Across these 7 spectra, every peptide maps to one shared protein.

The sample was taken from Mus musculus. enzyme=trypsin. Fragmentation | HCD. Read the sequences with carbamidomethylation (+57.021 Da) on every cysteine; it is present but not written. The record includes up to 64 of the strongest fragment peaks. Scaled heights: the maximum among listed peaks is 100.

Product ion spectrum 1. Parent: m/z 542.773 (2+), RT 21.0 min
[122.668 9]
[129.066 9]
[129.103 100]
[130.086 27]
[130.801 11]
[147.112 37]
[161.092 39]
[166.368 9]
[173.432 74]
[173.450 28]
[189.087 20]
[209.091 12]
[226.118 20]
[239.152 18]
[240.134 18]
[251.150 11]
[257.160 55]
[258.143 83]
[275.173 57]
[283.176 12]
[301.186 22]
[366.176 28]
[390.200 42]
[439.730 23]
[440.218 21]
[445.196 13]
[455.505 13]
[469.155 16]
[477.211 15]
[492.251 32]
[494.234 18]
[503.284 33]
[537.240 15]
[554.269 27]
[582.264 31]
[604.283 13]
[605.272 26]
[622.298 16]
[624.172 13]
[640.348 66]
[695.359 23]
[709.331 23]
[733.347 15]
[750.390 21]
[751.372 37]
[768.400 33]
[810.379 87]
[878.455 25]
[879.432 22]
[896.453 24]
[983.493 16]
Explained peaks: y1 147.112, y2 275.173, y3 390.200, y4 503.284, y5 640.348, y6 768.400, y7 896.453, y8 983.493, y8²⁺ 492.251, b2 189.087, b4 445.196, b5 582.264, b6 695.359, b7 810.379, y1-H2O 129.103, y1-NH3 130.086, y2-H2O 257.160, y2-NH3 258.143, y6-H2O 750.390, y6-NH3 751.372, y7-H2O 878.455, y7-NH3 879.432, y7-H2O²⁺ 439.730, y7-NH3²⁺ 440.218, a2 161.092, a5 554.269, internal HL 251.150, internal HLD 366.176, internal QHLD 494.234
Ranked matches:
1. TSQQHLDQK | near certain

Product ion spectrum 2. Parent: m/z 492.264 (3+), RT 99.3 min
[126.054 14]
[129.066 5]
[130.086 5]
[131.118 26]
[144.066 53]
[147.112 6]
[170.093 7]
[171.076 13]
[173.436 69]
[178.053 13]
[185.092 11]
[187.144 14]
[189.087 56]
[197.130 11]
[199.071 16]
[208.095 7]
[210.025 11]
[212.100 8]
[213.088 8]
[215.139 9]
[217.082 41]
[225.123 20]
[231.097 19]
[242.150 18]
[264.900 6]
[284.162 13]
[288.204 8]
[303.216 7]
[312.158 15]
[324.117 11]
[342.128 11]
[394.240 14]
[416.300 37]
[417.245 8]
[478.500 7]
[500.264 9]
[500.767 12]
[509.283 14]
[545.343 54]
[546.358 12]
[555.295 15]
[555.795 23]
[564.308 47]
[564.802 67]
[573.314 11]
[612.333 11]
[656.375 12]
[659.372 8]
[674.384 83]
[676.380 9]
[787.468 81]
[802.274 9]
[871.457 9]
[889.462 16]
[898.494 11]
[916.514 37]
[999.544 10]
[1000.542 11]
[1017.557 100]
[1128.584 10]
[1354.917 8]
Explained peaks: y1 147.112, y2 303.216, y3 416.300, y4 545.343, y5 674.384, y6 787.468, y6²⁺ 394.240, y7 916.514, y8 1017.557, y8²⁺ 509.283, y9²⁺ 573.314, b2 217.082, y1-NH3 130.086, y5-H2O 656.375, y7-H2O 898.494, y8-H2O 999.544, y8-NH3 1000.542, y8-NH3²⁺ 500.767, y9-NH3 1128.584, y9-H2O²⁺ 564.308, y9-NH3²⁺ 564.802, b2-H2O 199.071, b3-H2O 312.158, a2 189.087, internal TL-CO 187.144, internal TL-H2O 197.130, internal TE-H2O 213.088, internal TL 215.139, internal TE 231.097, internal LQ 242.150
Ranked matches:
1. DTLQTELEELRK | near certain

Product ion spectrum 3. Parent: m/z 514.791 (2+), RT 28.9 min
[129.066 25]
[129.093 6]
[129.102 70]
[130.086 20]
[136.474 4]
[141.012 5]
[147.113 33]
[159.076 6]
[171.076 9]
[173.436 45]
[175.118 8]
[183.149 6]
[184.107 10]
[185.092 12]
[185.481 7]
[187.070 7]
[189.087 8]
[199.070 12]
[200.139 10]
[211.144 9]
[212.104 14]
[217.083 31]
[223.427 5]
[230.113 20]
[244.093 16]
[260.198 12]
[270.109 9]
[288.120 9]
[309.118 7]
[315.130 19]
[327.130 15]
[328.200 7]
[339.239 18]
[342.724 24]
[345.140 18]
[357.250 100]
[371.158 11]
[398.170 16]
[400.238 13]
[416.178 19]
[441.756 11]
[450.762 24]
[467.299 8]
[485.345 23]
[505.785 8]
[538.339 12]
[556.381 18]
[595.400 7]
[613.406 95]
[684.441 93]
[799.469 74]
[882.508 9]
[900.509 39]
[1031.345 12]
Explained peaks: y1 147.113, y2 260.198, y3 357.250, y4 485.345, y5 556.381, y6 613.406, y7 684.441, y7²⁺ 342.724, y8 799.469, y8²⁺ 400.238, y9 900.509, y9²⁺ 450.762, b2 129.066, b3 230.113, b4 345.140, b5 416.178, y1-H2O 129.102, y1-NH3 130.086, y3-H2O 339.239, y9-H2O 882.508, y9-H2O²⁺ 441.756, b3-H2O 212.104, b4-H2O 327.130, b5-H2O 398.170, p-H2O²⁺ 505.785, internal DA-CO 159.076, internal PL-CO 183.149, internal DA 187.070, internal TD-CO 189.087, internal TD-H2O 199.070, internal AK 200.139, internal PL 211.144, internal TD 217.083, internal DAG 244.093, internal ATD-H2O 270.109, internal ATD 288.120, internal DAGA 315.130, internal AGAK 328.200
Ranked matches:
1. GATDAGAKPLK | near certain

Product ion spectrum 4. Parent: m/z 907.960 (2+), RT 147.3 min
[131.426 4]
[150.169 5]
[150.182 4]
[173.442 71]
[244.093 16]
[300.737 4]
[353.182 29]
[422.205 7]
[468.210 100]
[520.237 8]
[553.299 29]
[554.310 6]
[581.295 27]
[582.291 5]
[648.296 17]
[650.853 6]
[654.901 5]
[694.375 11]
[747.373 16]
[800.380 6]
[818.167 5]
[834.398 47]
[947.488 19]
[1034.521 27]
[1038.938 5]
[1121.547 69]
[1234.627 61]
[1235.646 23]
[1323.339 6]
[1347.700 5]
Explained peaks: y4 520.237, y5 648.296, y6 747.373, y7 834.398, y8 947.488, y9 1034.521, y10 1121.547, y11 1234.627, y12 1347.700, b3 353.182, b4 468.210, b5 581.295, b6 694.375, a5 553.299, internal QD 244.093
Ranked matches:
1. (pyro)-QLQDILSSLSVQEESR | near certain

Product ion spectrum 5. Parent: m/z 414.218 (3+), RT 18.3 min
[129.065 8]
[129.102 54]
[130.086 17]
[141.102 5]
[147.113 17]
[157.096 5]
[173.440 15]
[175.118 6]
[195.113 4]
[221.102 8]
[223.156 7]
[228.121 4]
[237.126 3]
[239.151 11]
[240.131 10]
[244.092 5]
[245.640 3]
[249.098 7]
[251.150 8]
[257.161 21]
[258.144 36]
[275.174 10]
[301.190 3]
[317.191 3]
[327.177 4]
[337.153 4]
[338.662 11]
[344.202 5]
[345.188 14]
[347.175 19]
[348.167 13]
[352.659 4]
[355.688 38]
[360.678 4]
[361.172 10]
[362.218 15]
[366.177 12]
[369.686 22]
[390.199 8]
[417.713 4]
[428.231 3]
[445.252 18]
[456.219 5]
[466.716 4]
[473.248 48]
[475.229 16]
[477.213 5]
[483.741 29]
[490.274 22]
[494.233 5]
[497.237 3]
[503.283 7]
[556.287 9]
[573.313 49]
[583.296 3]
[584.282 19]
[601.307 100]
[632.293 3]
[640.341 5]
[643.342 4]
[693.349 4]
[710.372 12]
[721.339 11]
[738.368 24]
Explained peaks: y1 147.113, y2 275.174, y3 390.199, y4 503.283, y5 640.341, b3 345.188, b4 473.248, b4²⁺ 237.126, b5 601.307, b6 738.368, b6²⁺ 369.686, b8²⁺ 483.741, y1-H2O 129.102, y1-NH3 130.086, y2-H2O 257.161, y2-NH3 258.144, b3-H2O 327.177, b4-NH3 456.219, b4-H2O²⁺ 228.121, b5-H2O 583.296, b5-NH3 584.282, b6-NH3 721.339, b6-H2O²⁺ 360.678, b6-NH3²⁺ 361.172, b7-NH3²⁺ 417.713, b8-NH3²⁺ 475.229, a3 317.191, a4 445.252, a5 573.313, a6 710.372, internal HL-CO 223.156, internal DQ 244.092, internal HL 251.150, internal HLD 366.177, internal QHLD 494.233
Ranked matches:
1. RTSQQHLDQK | near certain

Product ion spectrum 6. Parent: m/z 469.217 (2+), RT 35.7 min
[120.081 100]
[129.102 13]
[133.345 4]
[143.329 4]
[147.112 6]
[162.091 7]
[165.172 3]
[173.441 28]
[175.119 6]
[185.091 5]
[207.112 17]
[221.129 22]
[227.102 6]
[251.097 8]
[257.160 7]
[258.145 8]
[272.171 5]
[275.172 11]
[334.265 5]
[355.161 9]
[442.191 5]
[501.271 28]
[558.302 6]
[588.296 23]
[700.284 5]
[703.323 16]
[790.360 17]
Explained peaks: y1 147.112, y2 275.172, y4 501.271, y5 588.296, y6 703.323, y7 790.360, y1-H2O 129.102, y2-H2O 257.160, y2-NH3 258.145, a2 207.112, internal SP 185.091, internal PE 227.102, internal PEQ 355.161, internal SPEQ 442.191, F immonium 120.081
Ranked matches:
1. FSDSPEQK | near certain

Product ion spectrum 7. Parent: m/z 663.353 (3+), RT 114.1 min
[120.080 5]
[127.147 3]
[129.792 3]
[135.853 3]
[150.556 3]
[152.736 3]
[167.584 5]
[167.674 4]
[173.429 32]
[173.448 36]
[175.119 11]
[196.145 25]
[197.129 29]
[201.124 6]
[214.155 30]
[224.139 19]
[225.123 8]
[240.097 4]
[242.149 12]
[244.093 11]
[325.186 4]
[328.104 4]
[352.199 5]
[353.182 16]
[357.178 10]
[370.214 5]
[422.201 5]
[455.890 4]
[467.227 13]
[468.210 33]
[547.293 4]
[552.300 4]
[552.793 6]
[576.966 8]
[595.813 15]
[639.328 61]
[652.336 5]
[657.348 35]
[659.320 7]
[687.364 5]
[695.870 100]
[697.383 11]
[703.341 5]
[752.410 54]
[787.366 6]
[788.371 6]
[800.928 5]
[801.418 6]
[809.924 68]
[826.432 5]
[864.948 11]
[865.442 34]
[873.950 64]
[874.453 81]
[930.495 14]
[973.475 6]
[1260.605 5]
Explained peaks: y1 175.119, y4 547.293, y9²⁺ 552.300, y10²⁺ 595.813, y11²⁺ 639.328, y12²⁺ 695.870, y13²⁺ 752.410, y14²⁺ 809.924, y15²⁺ 873.950, y16²⁺ 930.495, b2 242.149, b3 370.214, y5-NH3 659.320, y6-NH3 787.366, y8-NH3 973.475, y11-NH3 1260.605, y12-NH3²⁺ 687.364, y14-H2O²⁺ 800.928, y14-NH3²⁺ 801.418, y15-H2O²⁺ 864.948, y15-NH3²⁺ 865.442, b2-H2O 224.139, b2-NH3 225.123, b3-H2O 352.199, b3-NH3 353.182, b4-H2O 467.227, b4-NH3 468.210, a2 214.155, p-H2O³⁺ 657.348, internal LS 201.124, internal QD 244.093, internal LQD 357.178, y15²⁺ isotope 874.453
Ranked matches:
1. QLQDILSSLSVQEESRR | near certain

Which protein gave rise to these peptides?
Coiled-coil domain-containing protein 13 (Ccdc13, D3YV10).

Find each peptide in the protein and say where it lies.
GATDAGAKPLK (183-193), DTLQTELEELRK (336-347), QLQDILSSLSVQEESR (393-408), QLQDILSSLSVQEESRR (393-409), RTSQQHLDQK (409-418), TSQQHLDQK (410-418), FSDSPEQK (529-536).

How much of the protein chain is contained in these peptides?
Coverage: 57 of 709 residues, 8%.